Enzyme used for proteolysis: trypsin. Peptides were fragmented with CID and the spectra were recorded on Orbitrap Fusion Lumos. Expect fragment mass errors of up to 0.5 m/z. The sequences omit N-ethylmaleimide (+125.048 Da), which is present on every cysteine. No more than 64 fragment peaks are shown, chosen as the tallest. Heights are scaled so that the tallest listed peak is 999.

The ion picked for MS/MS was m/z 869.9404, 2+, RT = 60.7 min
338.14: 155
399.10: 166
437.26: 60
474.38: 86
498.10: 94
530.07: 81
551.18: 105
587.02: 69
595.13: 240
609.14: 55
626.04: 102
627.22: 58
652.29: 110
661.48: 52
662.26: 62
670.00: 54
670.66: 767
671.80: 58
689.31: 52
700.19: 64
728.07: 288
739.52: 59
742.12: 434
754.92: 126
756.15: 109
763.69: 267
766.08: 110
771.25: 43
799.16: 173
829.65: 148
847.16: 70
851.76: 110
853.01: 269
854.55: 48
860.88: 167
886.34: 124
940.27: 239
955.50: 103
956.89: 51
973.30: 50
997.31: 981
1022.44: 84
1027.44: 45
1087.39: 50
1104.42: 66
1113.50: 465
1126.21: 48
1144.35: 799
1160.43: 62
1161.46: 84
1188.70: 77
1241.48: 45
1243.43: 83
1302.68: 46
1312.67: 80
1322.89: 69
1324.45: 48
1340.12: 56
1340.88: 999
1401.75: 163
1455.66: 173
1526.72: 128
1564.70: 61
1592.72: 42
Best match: IVADPVFGSSNTNVYR (very high)
Chemical formula: C77H119N21O25 | Calculated monoisotopic mass: 1737.8686 Da | Matched intensity: 74% | Bond coverage: 14 of 15 | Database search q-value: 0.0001 | Observed mass: 1737.866 Da
Labelled peaks: 338.14 y2, 399.10 b4, 437.26 y3, 551.18 y4, 595.13 b6, 652.29 y5, 670.66 y12^2, 728.07 y13^2, 742.12 b7, 754.92 y14-18^2, 763.69 y14^2, 766.08 y6, 771.25 a8, 799.16 b8, 853.01 y7, 860.88 prec-18^2, 886.34 b9, 940.27 y8, 955.50 b10-18, 973.30 b10, 997.31 y9, 1087.39 b11, 1144.35 y10, 1160.43 a12, 1188.70 b12, 1243.43 y11, 1302.68 b13, 1340.88 y12, 1401.75 b14, 1455.66 y13, 1526.72 y14, 1564.70 b15